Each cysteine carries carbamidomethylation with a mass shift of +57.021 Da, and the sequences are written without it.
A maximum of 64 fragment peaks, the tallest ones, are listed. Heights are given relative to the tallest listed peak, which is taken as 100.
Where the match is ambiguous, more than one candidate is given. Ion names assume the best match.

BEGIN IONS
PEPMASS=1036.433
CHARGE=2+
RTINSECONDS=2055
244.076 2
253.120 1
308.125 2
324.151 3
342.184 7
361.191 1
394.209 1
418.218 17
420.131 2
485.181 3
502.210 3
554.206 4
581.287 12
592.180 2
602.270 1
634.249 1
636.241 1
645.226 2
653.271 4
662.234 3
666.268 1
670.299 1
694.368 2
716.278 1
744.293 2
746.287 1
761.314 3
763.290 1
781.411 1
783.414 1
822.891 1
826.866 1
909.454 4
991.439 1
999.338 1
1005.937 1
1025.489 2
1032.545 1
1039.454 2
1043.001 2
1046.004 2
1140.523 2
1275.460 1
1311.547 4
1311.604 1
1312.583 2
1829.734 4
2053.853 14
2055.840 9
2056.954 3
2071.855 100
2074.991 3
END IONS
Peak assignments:
418.218,y3
581.287,y4
694.368,y5
781.411,y6
909.454,y7
1311.547,y11
1829.734,y15
502.210,b4
662.234,b5
761.314,b6
485.181,b4-NH3
744.293,b6-NH3
2071.855,precursor
Match: QNVCCVGDDDQSIYGWR
Est. probability: 99%
Elemental formula: C85H126N26O31S2; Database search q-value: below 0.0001; Protein's organism: Caulobacter vibrioides

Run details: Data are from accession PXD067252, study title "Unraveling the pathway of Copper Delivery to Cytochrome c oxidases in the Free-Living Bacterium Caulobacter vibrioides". Source species: Caulobacter vibrioides NA1000. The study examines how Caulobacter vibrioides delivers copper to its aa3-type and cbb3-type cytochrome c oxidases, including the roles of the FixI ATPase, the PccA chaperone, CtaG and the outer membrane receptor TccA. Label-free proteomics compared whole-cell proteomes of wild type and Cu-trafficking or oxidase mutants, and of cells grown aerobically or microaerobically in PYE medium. Conditions of this sample: strain: NA1000; material: whole cells. Peptides were generated by digestion with trypsin. These spectra were measured on timsTOF Pro.